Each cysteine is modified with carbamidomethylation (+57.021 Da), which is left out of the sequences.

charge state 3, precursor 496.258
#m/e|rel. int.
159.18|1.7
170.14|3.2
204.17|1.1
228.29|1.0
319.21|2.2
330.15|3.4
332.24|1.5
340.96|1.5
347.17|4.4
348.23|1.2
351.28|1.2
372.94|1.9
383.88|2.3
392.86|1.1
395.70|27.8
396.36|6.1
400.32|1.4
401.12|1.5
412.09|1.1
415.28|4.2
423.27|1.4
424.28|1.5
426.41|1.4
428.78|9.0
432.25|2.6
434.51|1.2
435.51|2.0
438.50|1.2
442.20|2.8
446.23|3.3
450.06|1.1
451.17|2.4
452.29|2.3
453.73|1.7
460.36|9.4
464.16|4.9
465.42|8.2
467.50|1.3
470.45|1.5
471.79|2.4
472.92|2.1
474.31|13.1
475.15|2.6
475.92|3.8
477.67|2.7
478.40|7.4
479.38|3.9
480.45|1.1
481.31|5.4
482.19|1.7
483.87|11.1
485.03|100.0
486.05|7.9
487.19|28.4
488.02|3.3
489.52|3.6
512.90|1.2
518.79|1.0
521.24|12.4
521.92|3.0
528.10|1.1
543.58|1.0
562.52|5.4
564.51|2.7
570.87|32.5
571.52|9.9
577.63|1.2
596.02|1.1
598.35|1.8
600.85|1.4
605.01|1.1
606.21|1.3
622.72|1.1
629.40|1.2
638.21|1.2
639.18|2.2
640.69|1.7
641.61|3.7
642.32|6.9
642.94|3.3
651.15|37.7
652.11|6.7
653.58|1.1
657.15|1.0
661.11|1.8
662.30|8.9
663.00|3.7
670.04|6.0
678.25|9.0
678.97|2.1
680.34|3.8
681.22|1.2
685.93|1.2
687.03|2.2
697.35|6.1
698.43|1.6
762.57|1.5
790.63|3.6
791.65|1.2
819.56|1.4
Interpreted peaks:
451.17	y4
564.51	y5
395.70	y7++
521.24	y9++
570.87	y10++
651.15	y11++
446.23	b3
697.35	b5
319.21	a2
698.43	b5 13C
Suggested sequence: WCVNHPEILGQK[Label:13C(6)] (99%)
Monoisotopic mass: 1485.7494 Da; Share of listed intensity explained: 24%; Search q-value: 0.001; Order not fixed by the main ion series: N4-H5, P6-E7, L9-K12

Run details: The sample is from Saccharomyces cerevisiae. The study seeks yeast proteins whose older copies are preferentially retained by mother cells at division, which may contribute to replicative aging. Virgin G1 cells were grown through one synchronized cycle while newly synthesized proteins were labelled with stable-isotope amino acids; mother and daughter cells were then separated and their proteomes analysed in three datasets, each fractionated. Experimental condition: run type: fraction series; material: daughter cells; time: one synchronized cell cycle from virgin G1 cells; fraction: 15. Digest: trypsin. The data come from LTQ Orbitrap. Fragment masses are of low resolution, good to about 0.5 m/z.